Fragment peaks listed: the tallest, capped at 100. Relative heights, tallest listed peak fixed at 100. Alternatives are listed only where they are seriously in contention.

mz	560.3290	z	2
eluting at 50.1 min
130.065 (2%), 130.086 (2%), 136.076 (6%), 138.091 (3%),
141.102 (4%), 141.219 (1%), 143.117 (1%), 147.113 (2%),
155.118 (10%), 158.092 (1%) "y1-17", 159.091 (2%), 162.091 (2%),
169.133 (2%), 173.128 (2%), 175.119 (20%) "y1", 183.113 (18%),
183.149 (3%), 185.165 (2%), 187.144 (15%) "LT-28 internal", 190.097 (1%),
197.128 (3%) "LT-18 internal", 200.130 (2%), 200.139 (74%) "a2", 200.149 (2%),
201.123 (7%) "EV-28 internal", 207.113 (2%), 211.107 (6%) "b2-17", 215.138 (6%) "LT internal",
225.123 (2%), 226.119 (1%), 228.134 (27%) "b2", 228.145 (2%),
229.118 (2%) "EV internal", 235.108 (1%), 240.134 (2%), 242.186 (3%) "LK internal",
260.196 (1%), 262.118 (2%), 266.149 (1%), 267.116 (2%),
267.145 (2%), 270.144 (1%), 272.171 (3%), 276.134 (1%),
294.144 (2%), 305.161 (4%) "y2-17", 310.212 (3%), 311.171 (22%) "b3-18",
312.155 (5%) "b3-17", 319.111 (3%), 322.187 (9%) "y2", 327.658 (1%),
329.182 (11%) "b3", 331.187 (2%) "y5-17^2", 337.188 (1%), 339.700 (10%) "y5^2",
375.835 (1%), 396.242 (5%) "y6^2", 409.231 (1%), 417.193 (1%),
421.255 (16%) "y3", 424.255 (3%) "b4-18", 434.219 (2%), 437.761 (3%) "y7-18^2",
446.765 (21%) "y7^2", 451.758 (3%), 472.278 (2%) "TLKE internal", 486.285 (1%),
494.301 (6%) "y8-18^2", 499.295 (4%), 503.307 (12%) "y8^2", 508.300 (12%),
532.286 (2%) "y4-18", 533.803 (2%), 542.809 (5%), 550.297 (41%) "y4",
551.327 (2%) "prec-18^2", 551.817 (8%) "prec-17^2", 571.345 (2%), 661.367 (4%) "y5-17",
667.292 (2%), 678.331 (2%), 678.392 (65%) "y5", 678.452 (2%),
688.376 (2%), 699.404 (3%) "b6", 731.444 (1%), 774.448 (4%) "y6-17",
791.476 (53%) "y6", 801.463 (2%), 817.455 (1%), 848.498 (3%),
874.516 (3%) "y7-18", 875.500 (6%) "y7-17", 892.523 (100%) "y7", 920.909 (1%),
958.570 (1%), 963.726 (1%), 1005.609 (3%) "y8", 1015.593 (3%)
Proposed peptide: NLTLKEVFR, probability 99%
PTMs: none
Mass error: -1.2 ppm
Share of listed intensity explained: 79%
Protein match: Guanine deaminase (Gda, Q9R111)
Taxon: Mus musculus
Neutral mass: 1118.643 Da
Stretches of unproven order: none

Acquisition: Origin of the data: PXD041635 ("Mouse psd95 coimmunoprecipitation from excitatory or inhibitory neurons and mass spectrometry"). The sample was sourced from Mus musculus. The sample: genotype: PSD95-GFP knock-in, Cre in vGAT inhibitory neurons; neuron type: inhibitory; extract: GFP nanobody pull-down of PSD95 complexes. The protease here was trypsin. The spectra come from LTQ, and fragmentation was by HCD.